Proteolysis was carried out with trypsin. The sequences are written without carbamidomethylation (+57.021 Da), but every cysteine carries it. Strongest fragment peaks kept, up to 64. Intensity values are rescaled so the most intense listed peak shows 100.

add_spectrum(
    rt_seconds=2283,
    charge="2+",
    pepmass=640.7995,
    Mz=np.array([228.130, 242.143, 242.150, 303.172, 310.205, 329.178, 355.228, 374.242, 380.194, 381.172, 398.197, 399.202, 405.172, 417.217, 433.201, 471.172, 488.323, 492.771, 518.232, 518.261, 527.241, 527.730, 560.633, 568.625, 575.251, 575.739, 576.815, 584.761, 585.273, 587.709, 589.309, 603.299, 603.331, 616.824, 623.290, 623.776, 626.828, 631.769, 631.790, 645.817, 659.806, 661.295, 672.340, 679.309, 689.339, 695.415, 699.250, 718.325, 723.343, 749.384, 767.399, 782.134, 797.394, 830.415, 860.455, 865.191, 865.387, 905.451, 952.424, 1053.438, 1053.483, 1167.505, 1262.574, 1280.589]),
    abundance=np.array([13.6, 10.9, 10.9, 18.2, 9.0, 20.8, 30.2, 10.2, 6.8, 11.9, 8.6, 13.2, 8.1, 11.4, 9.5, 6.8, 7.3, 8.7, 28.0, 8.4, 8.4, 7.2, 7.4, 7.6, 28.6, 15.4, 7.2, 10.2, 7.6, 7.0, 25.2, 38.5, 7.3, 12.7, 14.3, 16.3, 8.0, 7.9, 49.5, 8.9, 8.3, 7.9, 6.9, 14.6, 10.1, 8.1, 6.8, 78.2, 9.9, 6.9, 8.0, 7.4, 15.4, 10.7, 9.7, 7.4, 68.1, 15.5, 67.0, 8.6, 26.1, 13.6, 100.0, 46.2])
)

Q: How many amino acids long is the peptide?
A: Peptide length = 11 residues.

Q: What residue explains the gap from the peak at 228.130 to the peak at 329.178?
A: The observed gap, 101.048, agrees with the residue mass of threonine (T), 101.048.

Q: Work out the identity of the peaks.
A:
228.130: b(2)
303.172: y(3)
329.178: b(3)
398.197: b(4)-H2O
417.217: y(4)
433.201: y(7)^2
518.232: y(9)-H2O^2
527.241: y(9)^2
575.251: y(10)-H2O^2
575.739: y(10)-NH3^2
603.299: y(5)
631.790: precursor-H2O^2
661.295: b(6)-NH3
718.325: y(6)
865.387: y(7)
952.424: y(8)
1053.483: y(9)
1167.505: y(10)
1280.589: precursor

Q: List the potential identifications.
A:
1. LNTSFDWNGAR (confidence 99%)

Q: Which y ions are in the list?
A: y3, y4, y5, y6, y7, y8, y9 and y10.

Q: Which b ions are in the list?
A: b2 and b3.

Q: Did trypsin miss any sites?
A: Zero.